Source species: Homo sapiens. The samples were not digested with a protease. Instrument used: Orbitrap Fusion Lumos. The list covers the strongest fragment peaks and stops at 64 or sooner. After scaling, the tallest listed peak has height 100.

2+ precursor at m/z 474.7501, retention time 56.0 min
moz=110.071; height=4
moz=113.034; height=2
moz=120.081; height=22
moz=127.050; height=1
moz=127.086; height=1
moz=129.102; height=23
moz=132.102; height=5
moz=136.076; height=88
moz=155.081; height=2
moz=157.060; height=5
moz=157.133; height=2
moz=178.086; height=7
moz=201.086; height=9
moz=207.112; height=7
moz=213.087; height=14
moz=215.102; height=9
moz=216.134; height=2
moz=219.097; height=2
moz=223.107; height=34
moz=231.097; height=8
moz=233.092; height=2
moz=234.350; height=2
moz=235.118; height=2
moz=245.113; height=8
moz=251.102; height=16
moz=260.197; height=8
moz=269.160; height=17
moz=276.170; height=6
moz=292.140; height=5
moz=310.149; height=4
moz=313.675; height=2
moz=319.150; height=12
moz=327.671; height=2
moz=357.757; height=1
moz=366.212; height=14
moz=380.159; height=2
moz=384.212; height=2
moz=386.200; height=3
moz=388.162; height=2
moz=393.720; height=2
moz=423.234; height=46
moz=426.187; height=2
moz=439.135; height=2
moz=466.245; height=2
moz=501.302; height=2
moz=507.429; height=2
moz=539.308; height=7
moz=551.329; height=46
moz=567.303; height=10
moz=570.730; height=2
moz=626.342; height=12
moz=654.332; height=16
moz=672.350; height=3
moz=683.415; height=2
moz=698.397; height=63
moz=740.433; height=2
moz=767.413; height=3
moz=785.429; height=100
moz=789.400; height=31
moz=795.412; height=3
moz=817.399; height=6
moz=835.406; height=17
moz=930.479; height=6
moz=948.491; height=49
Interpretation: YSFKGPHL
ID confidence: firm
Not ruled out: -
Formula: C46H65N11O11
Calculated monoisotopic mass: 947.4865 Da
Matched intensity: 71%
Cleavages seen: 7 of 7
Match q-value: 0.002
From protein: Protein ERGIC-53 (LMAN1, P49257)
Residues: 50-57
Measured neutral mass: 947.486 Da
Stretches of unproven order: none
Annotated peaks: Imm-H (110.071) | Imm-F (120.081) | int GP-CO (127.086) | y1 (132.102) | Imm-Y (136.076) | int GP (155.081) | a2 (223.107) | b2-H2O (233.092) | int PH (235.118) | b2 (251.102) | y2 (269.160) | y5 2+ (276.170) | int GPH (292.140) | y3 (366.212) | b3-H2O (380.159) | y7-H2O 2+ (384.212) | y4 (423.234) | y5 (551.329) | y6 (698.397) | y7-H2O (767.413) | y7 (785.429) | a7 (789.400) | b7 (817.399) | prec (948.491)